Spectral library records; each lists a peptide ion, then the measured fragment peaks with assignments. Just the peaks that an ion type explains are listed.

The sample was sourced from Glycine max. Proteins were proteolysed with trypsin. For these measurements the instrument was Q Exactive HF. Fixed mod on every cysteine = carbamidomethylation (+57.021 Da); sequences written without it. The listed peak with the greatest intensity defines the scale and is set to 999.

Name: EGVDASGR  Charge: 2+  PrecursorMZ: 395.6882
60.045	24	imm. S
72.082	999	imm. V
84.045	143	imm. E-H2O
88.040	38	imm. D
102.055	169	a1+
112.087	42	imm. R-NH3
129.102	248	internal GV-CO
157.097	14	internal GV
158.092	77	y1-NH3+
159.076	88	a2+
169.061	176	b2-H2O+
175.119	155	y1+
187.071	184	b2+
215.114	37	y2-NH3+
232.140	117	y2+
268.129	97	b3-H2O+
302.145	56	y3-NH3+
319.172	328	y3+
372.199	10	y4-H2O+
383.156	74	b4-H2O+
390.209	437	y4+
487.225	89	y5-H2O+
505.236	548	y5+
604.306	40	y6+
661.322	12	y7+
Match probability: 0.99

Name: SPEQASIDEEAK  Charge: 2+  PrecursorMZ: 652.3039
101.071	111	imm. Q
102.055	396	imm. E
129.102	548	y1-H2O+
130.086	120	y1-NH3+
147.113	453	y1+
157.097	999	a2+
185.092	839	b2+
199.108	178	internal PE-CO
201.124	97	y2-NH3+
218.151	579	y2+
227.103	481	internal PE
258.109	116	internal EQ
296.123	153	b3-H2O+
314.133	355	b3+
347.190	112	y3+
355.160	167	internal PEQ
442.192	120	b4+
476.234	185	y4+
513.230	117	b5+
591.259	385	y5+
791.378	574	y7+
862.401	475	y8+
1119.502	180	y10+
Match probability: 0.99

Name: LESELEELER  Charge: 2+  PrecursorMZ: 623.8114
86.097	999	imm. L/I
102.055	144	imm. E
112.087	15	imm. R-NH3
158.092	16	y1-NH3+
175.119	309	y1+
189.087	63	internal ES-CO
199.071	51	internal ES-H2O
215.139	651	a2+
217.081	107	internal ES
225.123	31	b2-H2O+
243.134	290	b2+
259.092	17	internal EE
304.161	41	y2+
312.154	53	b3-H2O+
330.165	72	b3+
372.175	19	internal ELE
417.245	68	y3+
441.195	45	b4-H2O+
528.280	14	y4-H2O+
546.290	97	y4+
657.314	16	y5-H2O+
675.331	176	y5+
788.412	181	y6+
917.460	61	y7+
1004.489	425	y8+
1133.529	76	y9+
Match probability: 0.99

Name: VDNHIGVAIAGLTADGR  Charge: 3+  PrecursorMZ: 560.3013
145.097	46	internal TA-CO
157.134	277	internal AI-CO
158.093	121	y1-NH3+
173.092	62	internal TA
175.119	279	y1+
185.129	251	internal AI
215.114	53	y2-NH3+
215.139	229	internal LT
232.141	999	y2+
242.150	85	internal IAG
252.109	48	internal NH
330.141	48	y3-NH3+
347.168	179	y3+
365.195	43	internal NHI
418.205	397	y4+
438.210	128	a4+
466.205	259	b4+
501.243	44	y5-H2O+
502.229	55	y5-NH3+
519.252	928	y5+
551.295	86	a5+
579.289	334	b5+
632.336	172	y6+
636.310	285	b6+
671.347	79	y7-H2O+
689.357	904	y7+
735.377	356	b7+
742.385	96	y8-H2O+
760.395	590	y8+
778.417	81	a8+
789.396	67	b8-NH3+
806.416	966	b8+
919.499	306	b9+
1047.562	130	b11+
Match probability: 0.99